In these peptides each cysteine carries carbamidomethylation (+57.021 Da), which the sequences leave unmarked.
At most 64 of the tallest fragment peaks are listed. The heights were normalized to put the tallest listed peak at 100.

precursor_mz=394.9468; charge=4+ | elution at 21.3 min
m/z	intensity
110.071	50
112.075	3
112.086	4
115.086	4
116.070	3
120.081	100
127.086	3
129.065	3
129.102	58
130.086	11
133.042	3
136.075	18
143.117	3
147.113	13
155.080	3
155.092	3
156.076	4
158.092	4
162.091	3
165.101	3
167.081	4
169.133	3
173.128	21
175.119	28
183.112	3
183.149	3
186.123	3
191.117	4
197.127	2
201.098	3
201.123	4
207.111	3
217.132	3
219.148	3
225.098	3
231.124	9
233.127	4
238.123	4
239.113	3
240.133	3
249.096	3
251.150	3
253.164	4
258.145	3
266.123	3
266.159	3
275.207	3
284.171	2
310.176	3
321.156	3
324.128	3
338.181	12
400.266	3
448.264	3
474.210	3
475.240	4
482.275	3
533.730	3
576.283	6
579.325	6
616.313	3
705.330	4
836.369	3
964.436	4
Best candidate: FSLKHQMETHYR (99%)
Modified residues: none
Elemental formula: C70H105N21O19S
Precursor mass error: -2.2 ppm
Explained intensity: 57%
Bond coverage: 7 of 11
Observed mass: 1575.758 Da
Ions assigned:
110.071 H immonium
112.086 R-17 immonium
120.081 F immonium
136.075 Y immonium
158.092 y1-17
173.128 internal SL-28
175.119 y1
183.112 internal SL-18
201.123 internal SL
207.111 a2
238.123 y3^2
239.113 internal TH
266.123 internal HQ
266.159 internal KH
321.156 y2-17
338.181 y2
475.240 y3
576.283 y4
705.330 y5
836.369 y6
964.436 y7

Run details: Spectra were acquired by HCD fragmentation. No biological sample was used; the peptides were synthesised.